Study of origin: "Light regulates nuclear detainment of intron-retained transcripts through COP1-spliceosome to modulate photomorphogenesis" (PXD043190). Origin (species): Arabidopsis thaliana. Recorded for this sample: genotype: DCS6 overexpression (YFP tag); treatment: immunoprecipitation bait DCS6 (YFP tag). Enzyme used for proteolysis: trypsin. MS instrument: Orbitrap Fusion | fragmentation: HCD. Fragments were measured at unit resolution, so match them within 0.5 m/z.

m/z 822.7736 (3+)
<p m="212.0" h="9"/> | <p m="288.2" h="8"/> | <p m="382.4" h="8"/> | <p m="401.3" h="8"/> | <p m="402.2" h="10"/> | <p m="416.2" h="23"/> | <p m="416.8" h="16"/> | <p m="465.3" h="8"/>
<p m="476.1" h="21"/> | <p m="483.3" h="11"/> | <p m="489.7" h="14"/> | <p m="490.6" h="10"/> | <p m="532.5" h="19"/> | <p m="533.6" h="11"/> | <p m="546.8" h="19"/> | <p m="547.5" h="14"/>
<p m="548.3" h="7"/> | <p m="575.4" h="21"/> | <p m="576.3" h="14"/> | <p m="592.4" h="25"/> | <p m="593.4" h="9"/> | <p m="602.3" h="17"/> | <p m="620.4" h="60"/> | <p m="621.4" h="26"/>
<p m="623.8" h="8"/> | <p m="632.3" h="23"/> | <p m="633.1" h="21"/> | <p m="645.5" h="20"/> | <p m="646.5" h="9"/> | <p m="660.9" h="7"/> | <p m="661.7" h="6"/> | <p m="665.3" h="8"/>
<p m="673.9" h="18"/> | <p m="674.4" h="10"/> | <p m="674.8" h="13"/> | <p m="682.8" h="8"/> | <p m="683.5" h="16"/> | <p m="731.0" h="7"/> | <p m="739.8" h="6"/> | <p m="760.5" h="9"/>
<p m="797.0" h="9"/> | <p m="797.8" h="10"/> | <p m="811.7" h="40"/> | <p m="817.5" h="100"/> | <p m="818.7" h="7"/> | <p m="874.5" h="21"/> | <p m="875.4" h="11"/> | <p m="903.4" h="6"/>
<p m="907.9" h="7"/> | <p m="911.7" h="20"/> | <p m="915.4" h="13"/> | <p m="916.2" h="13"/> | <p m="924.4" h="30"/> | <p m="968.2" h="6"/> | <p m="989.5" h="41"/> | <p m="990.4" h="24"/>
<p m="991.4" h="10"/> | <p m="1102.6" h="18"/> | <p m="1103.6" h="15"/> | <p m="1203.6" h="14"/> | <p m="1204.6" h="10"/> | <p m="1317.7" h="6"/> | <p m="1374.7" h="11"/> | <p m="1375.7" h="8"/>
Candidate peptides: {"ANELFVGRVAM[Oxidation]IGFAASLLGEALT": "weak, 60%"}
Observed mass: 2465.299 Da
Assigned peaks: b5 575.4 | b6 674.4 | b15(2+) 797.0 | y9 874.5 | y9 M+1 875.4 | b19(2+) 989.5 | b12 1317.7 | b13 1374.7 | b13 M+1 1375.7